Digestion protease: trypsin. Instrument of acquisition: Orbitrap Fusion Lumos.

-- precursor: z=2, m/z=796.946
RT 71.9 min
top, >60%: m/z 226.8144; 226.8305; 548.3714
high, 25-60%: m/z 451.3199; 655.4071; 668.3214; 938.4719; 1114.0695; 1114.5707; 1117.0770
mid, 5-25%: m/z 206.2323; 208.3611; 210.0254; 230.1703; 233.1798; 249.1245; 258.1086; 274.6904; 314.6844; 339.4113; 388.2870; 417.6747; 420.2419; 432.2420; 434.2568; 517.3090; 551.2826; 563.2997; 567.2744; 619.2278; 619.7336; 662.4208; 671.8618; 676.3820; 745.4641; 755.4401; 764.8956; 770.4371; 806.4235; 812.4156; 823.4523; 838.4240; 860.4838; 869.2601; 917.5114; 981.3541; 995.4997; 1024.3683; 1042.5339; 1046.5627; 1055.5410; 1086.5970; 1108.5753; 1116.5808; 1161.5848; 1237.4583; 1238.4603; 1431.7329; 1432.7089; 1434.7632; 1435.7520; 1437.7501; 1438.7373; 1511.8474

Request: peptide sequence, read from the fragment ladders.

With m/z 796.946 and charge 2+, the precursor has a neutral mass of 1591.877 Da.

y series from the C-terminal end, starting value H2O + H+ (19.018):
y1 451.3199: +432.3021 = K(+304.21)
y3 655.4071: +204.0872 = tentatively F + G, order unknown
y4 770.4371: +115.0300 = tentatively D
y5 917.5114: +147.0743 = F
From the final y ion to the full peptide (MH+): 675.37 = an unread stretch

b series, N-terminal residue first, counted from a proton (1.007):
b1 434.2568: +433.2495 = E with the terminal +304.21
b2 563.2997: +129.0429 = E
b3 676.3820: +113.0823 = L/I
b4 823.4523: +147.0703 = F
b5 938.4719: +115.0196 = tentatively D
b6 995.4997: +57.0278 = G
Taking water and the last b ion from MH+ leaves 579.37 = tentatively F + K(+304.21), order unknown

From b 995.4997, y 451.3199 and the neutral mass: 147.07 = F

The steps fix [+304.2071]-EELF<gap 115.0196>GFK[+304.2071], where a mass stands for residues that they leave open. Any L could be I.

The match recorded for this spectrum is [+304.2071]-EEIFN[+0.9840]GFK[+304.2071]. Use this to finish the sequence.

N[+0.9840] weighs 115.027, for the gap of 115.0196.
Whole peptide: calculated 1591.874 Da, measured 1591.877.

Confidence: secure, 99%
Labelled peaks: {"b1": 434.2568, "y1": 451.3199, "b2": 563.2997, "y3": 655.4071, "b3": 676.3820, "y4": 770.4371, "b4": 823.4523, "y5": 917.5114, "b5": 938.4719, "b6": 995.4997}